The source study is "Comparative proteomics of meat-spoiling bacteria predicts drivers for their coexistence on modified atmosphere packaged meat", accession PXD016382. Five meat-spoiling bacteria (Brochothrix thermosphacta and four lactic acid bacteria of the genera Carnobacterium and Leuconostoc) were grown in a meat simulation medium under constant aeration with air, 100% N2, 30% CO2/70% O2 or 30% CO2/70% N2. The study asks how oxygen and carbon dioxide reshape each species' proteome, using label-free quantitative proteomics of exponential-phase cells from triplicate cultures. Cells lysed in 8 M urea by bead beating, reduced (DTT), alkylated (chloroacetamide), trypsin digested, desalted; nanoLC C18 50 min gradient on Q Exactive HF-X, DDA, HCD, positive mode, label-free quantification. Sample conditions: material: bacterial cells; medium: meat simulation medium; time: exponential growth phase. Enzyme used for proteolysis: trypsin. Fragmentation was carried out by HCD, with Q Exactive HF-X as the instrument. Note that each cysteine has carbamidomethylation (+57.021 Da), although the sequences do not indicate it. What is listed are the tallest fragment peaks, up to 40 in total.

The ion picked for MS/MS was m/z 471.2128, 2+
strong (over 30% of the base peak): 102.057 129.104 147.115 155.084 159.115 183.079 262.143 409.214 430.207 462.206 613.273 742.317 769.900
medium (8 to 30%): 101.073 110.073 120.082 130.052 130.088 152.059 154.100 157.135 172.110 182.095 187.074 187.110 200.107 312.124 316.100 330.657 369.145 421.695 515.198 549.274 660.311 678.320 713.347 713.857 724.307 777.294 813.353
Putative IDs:
1. QAEGM[Oxidation]FDK: very strong
PTMs: oxidation on M5 | Calculated mass: 940.3960 Da | Matched intensity: 61% | Bond coverage: 6 of 7 | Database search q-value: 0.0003 | Protein: CsbD family protein (CKN69_06385, A0A2R8A3H7) | Location: 29-36 | Stretches of unproven order: G4-M5
Peak annotations:
462.206 precursor-H2O 2+
147.115 y1
613.273 y5
129.104 y1-H2O
183.079 b2-NH3
409.214 y3
102.057 imm E
742.317 y6
262.143 y2
130.088 y1-NH3
549.274 y5-CH4SO
724.307 y6-H2O
678.320 y6-CH4SO
182.095 b2-H2O
172.110 a2
369.145 b4-NH3
120.082 imm F
515.198 b5-H2O
187.074 internal EG
777.294 b7-H2O
101.073 a1
813.353 y7
200.107 b2
312.124 b3-NH3